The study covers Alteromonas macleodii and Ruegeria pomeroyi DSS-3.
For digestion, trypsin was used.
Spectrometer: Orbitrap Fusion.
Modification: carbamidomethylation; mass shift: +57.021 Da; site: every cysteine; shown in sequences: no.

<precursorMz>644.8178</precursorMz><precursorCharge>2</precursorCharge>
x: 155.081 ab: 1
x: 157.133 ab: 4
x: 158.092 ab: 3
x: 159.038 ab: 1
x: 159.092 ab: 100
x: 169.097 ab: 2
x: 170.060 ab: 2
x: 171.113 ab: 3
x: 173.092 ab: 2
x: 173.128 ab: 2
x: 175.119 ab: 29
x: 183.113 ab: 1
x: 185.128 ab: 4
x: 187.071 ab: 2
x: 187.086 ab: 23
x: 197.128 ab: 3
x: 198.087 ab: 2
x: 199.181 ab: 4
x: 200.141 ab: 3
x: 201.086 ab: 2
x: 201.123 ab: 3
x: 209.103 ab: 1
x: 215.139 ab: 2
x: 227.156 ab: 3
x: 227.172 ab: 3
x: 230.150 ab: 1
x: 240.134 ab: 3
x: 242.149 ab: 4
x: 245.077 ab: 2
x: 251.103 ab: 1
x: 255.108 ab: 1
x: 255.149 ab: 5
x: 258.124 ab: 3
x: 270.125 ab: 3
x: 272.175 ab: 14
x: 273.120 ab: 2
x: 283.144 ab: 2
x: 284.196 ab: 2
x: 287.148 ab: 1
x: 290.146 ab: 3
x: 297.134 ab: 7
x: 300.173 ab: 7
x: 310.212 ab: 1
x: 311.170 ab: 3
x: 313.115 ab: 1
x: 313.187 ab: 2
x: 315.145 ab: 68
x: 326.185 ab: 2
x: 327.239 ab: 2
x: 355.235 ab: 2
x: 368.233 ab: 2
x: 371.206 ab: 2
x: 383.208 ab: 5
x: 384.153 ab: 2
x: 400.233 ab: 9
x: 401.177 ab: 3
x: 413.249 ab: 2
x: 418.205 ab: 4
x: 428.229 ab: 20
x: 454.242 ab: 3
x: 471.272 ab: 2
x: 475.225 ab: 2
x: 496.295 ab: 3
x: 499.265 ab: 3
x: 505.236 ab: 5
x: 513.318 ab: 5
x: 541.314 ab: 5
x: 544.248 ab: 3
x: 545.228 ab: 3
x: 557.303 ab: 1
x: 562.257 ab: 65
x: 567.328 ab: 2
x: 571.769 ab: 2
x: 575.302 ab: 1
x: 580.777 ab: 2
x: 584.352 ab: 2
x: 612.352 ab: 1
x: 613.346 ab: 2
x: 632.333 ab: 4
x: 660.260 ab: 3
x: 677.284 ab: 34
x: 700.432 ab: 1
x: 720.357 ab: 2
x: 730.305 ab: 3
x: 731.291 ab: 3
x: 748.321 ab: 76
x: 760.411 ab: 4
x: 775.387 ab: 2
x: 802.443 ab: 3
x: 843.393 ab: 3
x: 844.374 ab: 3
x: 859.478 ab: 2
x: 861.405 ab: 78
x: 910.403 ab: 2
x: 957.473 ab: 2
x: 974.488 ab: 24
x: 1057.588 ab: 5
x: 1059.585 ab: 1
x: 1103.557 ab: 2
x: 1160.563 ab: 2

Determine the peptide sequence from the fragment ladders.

Given a precursor m/z of 644.8178 and a charge of 2+, the neutral mass equals 1287.621 Da.

y ions: C-terminus first, starting mass water plus a proton (19.018):
y1 175.119: +156.101 = R
y2 290.146: +115.027 = D
y3 418.205: +128.059 = Q
y4 505.236: +87.031 = S
y5 562.257: +57.021 = G
y6 677.284: +115.027 = D
y7 748.321: +71.037 = A
y8 861.405: +113.084 = L/I
y9 974.488: +113.083 = L/I
y10 1160.563: +186.075 = W
From the final y ion to the whole peptide (MH+): 128.07 = a gap that may be Q, or A + G (this step gives no order)

Series: b; read from: N-terminus; start: a proton (1.007):
b(n) 315.145: +314.138 = a gap that may be Q + W (this step gives no order)
b(n) 428.229: +113.084 = L/I
b(n) 541.314: +113.085 = L/I
b(n) 612.352: +71.038 = A

That gives [128.07 Da]WLLADGSQDR; these steps do not settle the rest. Read L as L or I.

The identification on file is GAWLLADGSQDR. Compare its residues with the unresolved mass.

The gap of 128.07 is GA, calculated 128.059.
Whole peptide: calculated 1287.621 Da, measured 1287.621.

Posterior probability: 99%
Fragment assignments: 157.133 (int LA-CO), 158.092 (y1-NH3), 159.092 (immonium W), 175.119 (y1), 185.128 (int LA), 187.071 (int AD), 258.124 (int AW), 273.120 (y2-NH3), 287.148 (a3), 290.146 (y2), 297.134 (b3-H2O), 315.145 (b3), 371.206 (int AWL), 400.233 (a4), 401.177 (y3-NH3), 418.205 (y3), 428.229 (b4), 505.236 (y4), 513.318 (a5), 541.314 (b5), 544.248 (y5-H2O), 545.228 (y5-NH3), 562.257 (y5), 584.352 (a6), 612.352 (b6), 660.260 (y6-NH3), 677.284 (y6), 730.305 (y7-H2O), 731.291 (y7-NH3), 748.321 (y7), 843.393 (y8-H2O), 844.374 (y8-NH3), 861.405 (y8), 974.488 (y9), 1160.563 (y10)